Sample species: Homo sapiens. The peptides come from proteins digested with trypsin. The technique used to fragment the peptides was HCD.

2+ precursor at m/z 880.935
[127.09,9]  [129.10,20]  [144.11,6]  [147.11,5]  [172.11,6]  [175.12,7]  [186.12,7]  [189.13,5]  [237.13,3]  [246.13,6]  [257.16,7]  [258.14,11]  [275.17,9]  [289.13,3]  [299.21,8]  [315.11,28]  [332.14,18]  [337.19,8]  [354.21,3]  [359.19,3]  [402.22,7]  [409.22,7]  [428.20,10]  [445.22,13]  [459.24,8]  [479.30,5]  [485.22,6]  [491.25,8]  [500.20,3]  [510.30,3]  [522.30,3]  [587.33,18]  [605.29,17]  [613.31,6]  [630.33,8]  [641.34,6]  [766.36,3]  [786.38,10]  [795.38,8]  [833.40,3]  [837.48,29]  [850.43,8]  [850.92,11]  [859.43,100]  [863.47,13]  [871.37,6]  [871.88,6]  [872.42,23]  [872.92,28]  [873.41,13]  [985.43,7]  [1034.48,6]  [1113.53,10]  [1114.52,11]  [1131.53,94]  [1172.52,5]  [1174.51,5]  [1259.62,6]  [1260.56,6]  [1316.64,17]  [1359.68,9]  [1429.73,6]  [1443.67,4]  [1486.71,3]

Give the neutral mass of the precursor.
(m/z − 1.00728) × 2 = 1759.855 Da.

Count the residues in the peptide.
Residue count: 16.

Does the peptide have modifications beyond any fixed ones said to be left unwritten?
Yes, record carbamylation on the N-terminus and carbamidomethylation on C2.

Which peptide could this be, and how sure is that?
(+43.01)-KC(+57.02)IGKPGGSLDNSEQK (prob. 0.99)

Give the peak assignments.
y1	147.11
y2	275.17
y4	491.25
y5	605.29
y7	833.40
y10	1034.48
y11	1131.53
y12	1259.62
y13	1316.64
y14	1429.73
y15++	795.38
b1	172.11
b2	332.14
b3	445.22
y1-H2O	129.10
y2-H2O	257.16
y2-NH3	258.14
y15-H2O++	786.38
b2-NH3	315.11
b3-NH3	428.20
b4-NH3	485.22
b5-NH3	613.31
a1	144.11
prec-NH3++	872.42
internal-GK	186.12
internal-IGK	299.21
internal-C(+57.02)IGK	459.24
prec-NH3++ M+1	872.92